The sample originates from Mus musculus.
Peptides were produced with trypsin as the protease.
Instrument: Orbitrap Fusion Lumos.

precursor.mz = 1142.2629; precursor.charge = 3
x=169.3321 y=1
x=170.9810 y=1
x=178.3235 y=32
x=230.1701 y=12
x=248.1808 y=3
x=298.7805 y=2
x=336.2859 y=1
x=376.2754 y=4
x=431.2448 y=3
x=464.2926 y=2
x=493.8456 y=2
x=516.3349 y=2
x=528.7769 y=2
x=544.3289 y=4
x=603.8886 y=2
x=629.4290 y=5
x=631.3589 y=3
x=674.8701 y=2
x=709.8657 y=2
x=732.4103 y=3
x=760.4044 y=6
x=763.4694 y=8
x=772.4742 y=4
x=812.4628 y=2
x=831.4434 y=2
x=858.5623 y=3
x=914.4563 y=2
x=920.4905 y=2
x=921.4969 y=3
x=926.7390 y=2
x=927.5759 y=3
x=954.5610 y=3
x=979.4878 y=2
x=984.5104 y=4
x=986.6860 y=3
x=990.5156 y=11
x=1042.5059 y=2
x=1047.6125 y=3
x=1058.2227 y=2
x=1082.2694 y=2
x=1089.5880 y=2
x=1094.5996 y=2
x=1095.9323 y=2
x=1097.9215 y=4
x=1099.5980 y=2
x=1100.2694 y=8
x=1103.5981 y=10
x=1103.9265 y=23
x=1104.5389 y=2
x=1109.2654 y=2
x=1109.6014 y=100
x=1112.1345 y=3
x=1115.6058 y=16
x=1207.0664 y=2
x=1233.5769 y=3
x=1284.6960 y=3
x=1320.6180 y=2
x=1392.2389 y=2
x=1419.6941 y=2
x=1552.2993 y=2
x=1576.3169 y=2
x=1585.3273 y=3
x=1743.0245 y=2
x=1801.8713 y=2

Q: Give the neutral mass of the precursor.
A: The neutral mass is 3423.767 Da, from (m/z − 1.00728) × 3.

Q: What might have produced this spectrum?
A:
* [+229.1629]-GGSISEASGEESVPLGDRGS[+79.9663]QEK[+229.1629]PRK[+229.1629] (99%)

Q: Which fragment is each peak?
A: p-H3PO4(3+) 1109.6014 | cleaved tag 230.1701 | y9-H3PO4(2+) 763.4694 | b6 760.4044 | y3 629.4290 | y1 376.2754 | b4 544.3289 | y4 986.6860 | y13-H3PO4(2+) 954.5610 | y15-H3PO4(2+) 1047.6125 | y16-H3PO4(2+) 1112.1345 | b11 1233.5769 | b5 631.3589 | b3 431.2448 | a6 732.4103 | b12 1320.6180 | a4 516.3349 | b20-H3PO4(2+) 1042.5059 | b10 1104.5389 | y9(2+) 812.4628 | b18(2+) 979.4878 | b13 1419.6941 | y4(2+) 493.8456 | b7 831.4434 | y22-H3PO4(2+) 1392.2389 | b17 1801.8713

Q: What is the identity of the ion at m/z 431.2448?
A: Identity of m/z 431.2448: b3 - the first 3 residues (GGS), charge 1+.

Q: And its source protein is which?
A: Junctional sarcoplasmic reticulum protein 1 (Jsrp1, Q3MI48), residues 221 to 246.

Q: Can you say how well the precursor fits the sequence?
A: Calculated m/z: 1142.2607; error: +1.9 ppm.

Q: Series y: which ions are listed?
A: y1, y3, y4 and y9.